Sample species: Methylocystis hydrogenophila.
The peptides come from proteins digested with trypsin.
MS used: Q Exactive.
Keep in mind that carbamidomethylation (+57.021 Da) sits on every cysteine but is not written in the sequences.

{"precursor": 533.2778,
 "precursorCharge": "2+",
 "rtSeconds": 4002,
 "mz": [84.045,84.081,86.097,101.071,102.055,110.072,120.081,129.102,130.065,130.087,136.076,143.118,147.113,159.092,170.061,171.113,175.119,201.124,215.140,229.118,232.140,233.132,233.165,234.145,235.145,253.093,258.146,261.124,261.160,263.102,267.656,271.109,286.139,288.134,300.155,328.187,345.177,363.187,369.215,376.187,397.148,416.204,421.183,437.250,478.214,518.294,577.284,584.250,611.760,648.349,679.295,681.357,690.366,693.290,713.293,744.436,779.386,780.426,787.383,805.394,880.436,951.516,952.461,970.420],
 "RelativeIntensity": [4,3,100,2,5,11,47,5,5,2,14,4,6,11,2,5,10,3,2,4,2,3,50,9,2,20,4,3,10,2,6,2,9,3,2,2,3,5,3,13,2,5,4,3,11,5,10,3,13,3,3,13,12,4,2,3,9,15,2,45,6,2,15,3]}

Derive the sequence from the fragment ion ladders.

The precursor at m/z 533.2778 with charge 2+ has a neutral mass of 1064.541 Da.

y fragments, read from the C-terminus, starting with one water and one proton (19.018):
y1 147.113: +128.095 = K
y2 234.145: +87.032 = S
y3 363.187: +129.042 = E
y4 478.214: +115.027 = D
y5 577.284: +99.070 = V
y6 690.366: +113.082 = L/I
y7 805.394: +115.028 = D
y8 952.461: +147.067 = F
Last y -> MH+ (whole peptide): 113.09 = L/I

b ladder from the N-terminus, baseline proton = 1.007:
b2 261.160: +260.153 = a gap consistent with F + L/I
b3 376.187: +115.027 = D

With a calculated mass of 1064.539 Da, LFDLVDESK is the matched peptide. Telling L from I takes more than these masses.

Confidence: near certain, 99%
Fragment matches:
84.045 imm. E-H2O
84.081 imm. K-NH3
86.097 imm. L/I
102.055 imm. E
120.081 imm. F
129.102 y1-H2O
130.087 y1-NH3
147.113 y1
201.124 DL-CO internal
229.118 DL internal
233.165 a2
234.145 y2
261.160 b2
263.102 FD internal
328.187 DLV internal
345.177 y3-H2O
363.187 y3
376.187 b3
478.214 y4
577.284 y5
690.366 y6
787.383 y7-H2O
805.394 y7
952.461 y8